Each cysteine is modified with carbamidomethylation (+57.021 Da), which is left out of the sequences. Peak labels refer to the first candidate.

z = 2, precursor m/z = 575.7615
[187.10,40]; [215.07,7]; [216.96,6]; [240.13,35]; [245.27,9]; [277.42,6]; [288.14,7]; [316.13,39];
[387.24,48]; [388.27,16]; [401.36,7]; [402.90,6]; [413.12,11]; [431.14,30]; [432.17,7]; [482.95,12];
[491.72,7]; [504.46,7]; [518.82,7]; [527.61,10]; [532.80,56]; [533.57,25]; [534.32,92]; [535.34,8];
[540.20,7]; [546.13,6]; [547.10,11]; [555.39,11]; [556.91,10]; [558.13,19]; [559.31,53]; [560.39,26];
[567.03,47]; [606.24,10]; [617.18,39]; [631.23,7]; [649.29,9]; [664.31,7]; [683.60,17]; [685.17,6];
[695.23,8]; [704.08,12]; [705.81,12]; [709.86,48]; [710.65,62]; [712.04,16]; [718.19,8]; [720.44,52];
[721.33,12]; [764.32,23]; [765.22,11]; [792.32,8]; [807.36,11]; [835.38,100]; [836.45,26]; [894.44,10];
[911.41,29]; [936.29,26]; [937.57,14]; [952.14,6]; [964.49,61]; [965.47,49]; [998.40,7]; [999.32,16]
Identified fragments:
- b2, 187.10
- y2, 240.13
- a3, 288.14
- b3, 316.13
- y3, 387.24
- y3 isotope, 388.27
- b4-H2O, 413.12
- b4, 431.14
- b4 isotope, 432.17
- y7^2+, 482.95
- y4, 534.32
- y4 isotope, 535.34
- parent-H2O^2+, 567.03
- b5, 617.18
- y5, 720.44
- y5 isotope, 721.33
- b6, 764.32
- b6 isotope, 765.22
- y6, 835.38
- y6 isotope, 836.45
- b7, 911.41
- y7, 964.49
- b8, 998.40
Sequence: DAEDWFFSK(+6.02) [99%]
Modifications: a heavy SILAC label on K9; Chemical formula: C48[13C]6H69N11O17; Theoretical neutral mass: 1149.5074 Da; Mass error: +0.9 ppm; Matched intensity: 53%; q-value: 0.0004; Stretches of unproven order: D1-A2

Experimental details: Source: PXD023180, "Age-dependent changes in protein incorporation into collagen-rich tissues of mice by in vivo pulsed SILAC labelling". The sample was obtained from Mus musculus. Conditions of this sample: treatment: pulsed SILAC heavy lysine diet. Digested with trypsin. The method of fragmentation was CID. Fragments were measured at unit resolution, so match them within 0.5 m/z.